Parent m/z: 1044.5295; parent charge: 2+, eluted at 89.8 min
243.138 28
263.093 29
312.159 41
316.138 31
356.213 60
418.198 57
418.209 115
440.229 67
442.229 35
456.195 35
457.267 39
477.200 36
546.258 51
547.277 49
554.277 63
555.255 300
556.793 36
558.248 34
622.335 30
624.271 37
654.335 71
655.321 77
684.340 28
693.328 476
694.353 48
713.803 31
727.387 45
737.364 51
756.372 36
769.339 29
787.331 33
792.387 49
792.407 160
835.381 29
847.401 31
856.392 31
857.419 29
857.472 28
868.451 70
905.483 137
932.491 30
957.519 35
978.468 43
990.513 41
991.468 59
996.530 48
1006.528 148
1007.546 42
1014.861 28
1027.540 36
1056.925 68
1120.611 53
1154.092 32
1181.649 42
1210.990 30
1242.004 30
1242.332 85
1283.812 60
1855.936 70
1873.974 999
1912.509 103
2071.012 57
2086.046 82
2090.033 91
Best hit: DVPWGVDSLITLVFQDQR
Est. probability: 0.99
Competing matches: -
Modifications: none; Elemental formula: C95H146N24O29; Calculated mass: 2087.0688 Da; Share of listed intensity explained: 54%; Precursor neutral mass: 2087.044 Da
Annotated peaks: 418.209 is y3+; 546.258 is y4+; 693.328 is y5+; 792.407 is y6+; 905.483 is y7+; 1006.528 is y8+; 1873.974 is y16+; 312.159 is b3+; 555.255 is b5+; 654.335 is b6+; 769.339 is b7+; 856.392 is b8+; 1855.936 is y16-H2O+; 440.229 is VPWG internal

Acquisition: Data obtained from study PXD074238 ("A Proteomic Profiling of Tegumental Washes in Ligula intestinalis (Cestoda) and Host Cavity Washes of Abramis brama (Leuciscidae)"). Conditions of this sample: extract: PBS wash with protease inhibitors. The proteins underwent trypsin digestion. The mass spectrometer was timsTOF Pro.